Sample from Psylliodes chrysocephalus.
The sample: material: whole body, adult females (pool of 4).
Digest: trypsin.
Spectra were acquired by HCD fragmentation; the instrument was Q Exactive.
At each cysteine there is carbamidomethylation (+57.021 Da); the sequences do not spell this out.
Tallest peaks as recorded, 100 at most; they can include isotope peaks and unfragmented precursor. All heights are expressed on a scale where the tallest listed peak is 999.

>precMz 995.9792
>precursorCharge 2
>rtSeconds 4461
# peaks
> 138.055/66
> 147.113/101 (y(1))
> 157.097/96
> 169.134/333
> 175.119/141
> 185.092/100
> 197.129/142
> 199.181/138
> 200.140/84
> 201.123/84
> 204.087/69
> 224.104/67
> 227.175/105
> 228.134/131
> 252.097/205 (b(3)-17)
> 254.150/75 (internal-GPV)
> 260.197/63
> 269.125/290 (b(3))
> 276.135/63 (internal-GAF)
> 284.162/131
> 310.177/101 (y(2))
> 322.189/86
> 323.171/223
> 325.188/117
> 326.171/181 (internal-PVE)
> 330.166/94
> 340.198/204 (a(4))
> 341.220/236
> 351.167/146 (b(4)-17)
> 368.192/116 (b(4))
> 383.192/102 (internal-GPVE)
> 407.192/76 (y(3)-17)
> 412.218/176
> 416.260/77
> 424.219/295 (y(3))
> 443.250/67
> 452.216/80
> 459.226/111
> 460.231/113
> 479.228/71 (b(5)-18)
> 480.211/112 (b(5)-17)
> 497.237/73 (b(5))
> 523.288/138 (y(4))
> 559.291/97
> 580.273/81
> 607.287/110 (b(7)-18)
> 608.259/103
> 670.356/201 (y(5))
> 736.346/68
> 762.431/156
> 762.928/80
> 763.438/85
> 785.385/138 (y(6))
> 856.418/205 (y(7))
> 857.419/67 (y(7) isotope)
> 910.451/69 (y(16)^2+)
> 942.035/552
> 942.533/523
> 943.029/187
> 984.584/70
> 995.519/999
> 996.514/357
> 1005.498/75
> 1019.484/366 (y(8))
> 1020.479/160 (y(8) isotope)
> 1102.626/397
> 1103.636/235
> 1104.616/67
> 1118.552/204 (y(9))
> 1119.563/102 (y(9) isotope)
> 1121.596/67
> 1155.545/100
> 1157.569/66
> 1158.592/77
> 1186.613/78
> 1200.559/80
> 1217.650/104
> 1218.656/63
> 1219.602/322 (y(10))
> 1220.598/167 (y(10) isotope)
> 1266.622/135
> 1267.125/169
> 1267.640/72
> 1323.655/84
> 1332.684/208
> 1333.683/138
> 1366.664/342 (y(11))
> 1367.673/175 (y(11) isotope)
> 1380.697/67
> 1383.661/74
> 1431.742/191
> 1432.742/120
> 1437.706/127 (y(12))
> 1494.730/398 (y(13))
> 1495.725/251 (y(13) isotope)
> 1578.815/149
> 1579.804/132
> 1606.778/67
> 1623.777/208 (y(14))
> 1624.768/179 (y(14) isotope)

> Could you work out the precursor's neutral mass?
Result 1989.944 Da; calc: (m/z − 1.00728) × 2.

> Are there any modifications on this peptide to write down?
The answer is no.

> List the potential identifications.
NGPVEGAFTVYADFVNYK (0.99)

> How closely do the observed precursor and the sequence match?
Theoretical m/z = 995.9809, thus error = -1.7 ppm.

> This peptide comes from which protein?
Peptidase C1A papain C-terminal domain-containing protein (PSYICH_LOCUS7939, A0A9P0G9G2), residues 249 to 266.